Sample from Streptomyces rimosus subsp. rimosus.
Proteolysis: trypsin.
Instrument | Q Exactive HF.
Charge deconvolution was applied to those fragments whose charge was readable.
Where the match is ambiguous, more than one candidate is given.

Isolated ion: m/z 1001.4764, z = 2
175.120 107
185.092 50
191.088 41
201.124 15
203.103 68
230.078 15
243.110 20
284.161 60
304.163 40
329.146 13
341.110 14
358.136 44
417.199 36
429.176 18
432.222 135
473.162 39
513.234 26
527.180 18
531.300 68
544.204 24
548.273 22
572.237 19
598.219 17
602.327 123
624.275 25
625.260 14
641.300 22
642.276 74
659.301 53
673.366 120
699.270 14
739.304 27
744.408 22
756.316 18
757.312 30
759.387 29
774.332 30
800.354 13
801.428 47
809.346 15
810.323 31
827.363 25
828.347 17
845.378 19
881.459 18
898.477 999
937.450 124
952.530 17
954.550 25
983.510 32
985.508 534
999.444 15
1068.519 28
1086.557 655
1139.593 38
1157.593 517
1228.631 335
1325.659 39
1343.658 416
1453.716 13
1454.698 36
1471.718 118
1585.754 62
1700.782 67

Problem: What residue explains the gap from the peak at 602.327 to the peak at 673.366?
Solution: It works out to 71.039, which fits alanine (A) (residue mass 71.037).

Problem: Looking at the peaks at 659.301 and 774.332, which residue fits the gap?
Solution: For a gap of 115.031, the match is aspartate (D), with residue mass 115.027.

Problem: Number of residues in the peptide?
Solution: Residue count: 20.

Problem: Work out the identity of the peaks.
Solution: y1 +R at 175.120, y2 +E at 304.163, y3 +Q at 432.222, y5 +AV at 602.327, y6 +A at 673.366, y7 +A at 744.408, y8 +G at 801.428, y9 +P at 898.477, y10 +S at 985.508, y11 +T at 1086.557, y12 +A at 1157.593, y13 +A at 1228.631, y14 +D at 1343.658, y15 +Q at 1471.718, y16 +N at 1585.754, y17 +D at 1700.782, b2 +TT at 203.103, b4 +VD at 417.199, b6 +NQ at 659.301, b7 +D at 774.332, y9-NH3 at 881.459, y12-H2O at 1139.593, y14-H2O at 1325.659, y15-H2O at 1453.716, y15-NH3 at 1454.698, b2-H2O at 185.092, b3-H2O at 284.161, b5-H2O at 513.234, b6-NH3 at 642.276, b7-H2O at 756.316, b7-NH3 at 757.312, b8-H2O at 827.363, b8-NH3 at 828.347, b10-H2O at 999.444, int. TV at 201.124, int. DN at 230.078, int. NQ at 243.110, int. VDN at 329.146, int. DNQ at 358.136, int. NQDA at 429.176, int. DNQD at 473.162

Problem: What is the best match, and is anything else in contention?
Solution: TTVDNQDAATSPGAAAVQER
Probability: 99%

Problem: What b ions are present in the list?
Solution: b2, b4, b6 and b7.

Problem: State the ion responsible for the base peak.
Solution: The m/z 898.477 peak is y9, meaning the last 9 residues (PGAAAVQER), charge 1+.